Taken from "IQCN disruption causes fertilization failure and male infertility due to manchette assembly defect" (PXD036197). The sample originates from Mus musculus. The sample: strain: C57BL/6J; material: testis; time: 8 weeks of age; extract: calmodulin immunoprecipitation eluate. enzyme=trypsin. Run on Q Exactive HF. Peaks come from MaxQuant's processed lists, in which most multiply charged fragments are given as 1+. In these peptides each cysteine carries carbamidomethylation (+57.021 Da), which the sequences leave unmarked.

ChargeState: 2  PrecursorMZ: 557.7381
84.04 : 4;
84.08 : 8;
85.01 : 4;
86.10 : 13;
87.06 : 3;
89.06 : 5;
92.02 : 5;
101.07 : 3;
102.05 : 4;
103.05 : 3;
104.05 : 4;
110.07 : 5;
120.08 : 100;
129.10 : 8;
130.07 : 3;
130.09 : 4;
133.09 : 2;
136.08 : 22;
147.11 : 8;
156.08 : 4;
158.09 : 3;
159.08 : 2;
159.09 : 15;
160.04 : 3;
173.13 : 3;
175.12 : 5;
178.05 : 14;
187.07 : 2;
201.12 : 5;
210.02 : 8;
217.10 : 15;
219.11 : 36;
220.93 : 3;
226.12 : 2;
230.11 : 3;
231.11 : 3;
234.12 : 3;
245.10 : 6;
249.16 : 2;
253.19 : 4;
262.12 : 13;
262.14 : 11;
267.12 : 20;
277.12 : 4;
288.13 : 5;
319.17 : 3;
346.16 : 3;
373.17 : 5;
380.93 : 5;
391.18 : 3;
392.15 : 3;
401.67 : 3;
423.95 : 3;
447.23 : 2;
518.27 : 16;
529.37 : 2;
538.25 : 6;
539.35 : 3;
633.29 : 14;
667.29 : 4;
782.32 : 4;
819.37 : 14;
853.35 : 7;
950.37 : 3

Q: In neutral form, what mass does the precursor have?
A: 1113.462 Da. Working: subtract the proton mass 1.00728 from the m/z, then multiply by 2.

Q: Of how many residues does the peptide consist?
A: Peptide length = 9 residues.

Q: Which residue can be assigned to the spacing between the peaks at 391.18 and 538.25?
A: It works out to 147.07, which fits phenylalanine (F) (residue mass 147.07).

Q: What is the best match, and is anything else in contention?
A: FNADEFEDK
ID confidence: 0.99

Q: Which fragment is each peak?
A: imm(E-H2O) 84.04; imm(K-NH3) 84.08; imm(N) 87.06; imm(E) 102.05; imm(F) 120.08; y(1)-H2O 129.10; y(1)-NH3 130.09; y(1) 147.11; a(2) 234.12; b(2)-NH3 245.10; b(2) 262.12; y(2) 262.14; y(3)-H2O 373.17; y(3) 391.18; internal DEF 392.15; y(4) 538.25; y(5) 667.29; y(6) 782.32

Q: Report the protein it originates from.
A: Large ribosomal subunit protein uL16-like (Rpl10l, P86048), residues 176 to 184.

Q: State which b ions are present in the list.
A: b2.

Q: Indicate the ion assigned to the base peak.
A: m/z 120.08 = imm(F); the immonium ion of phenylalanine.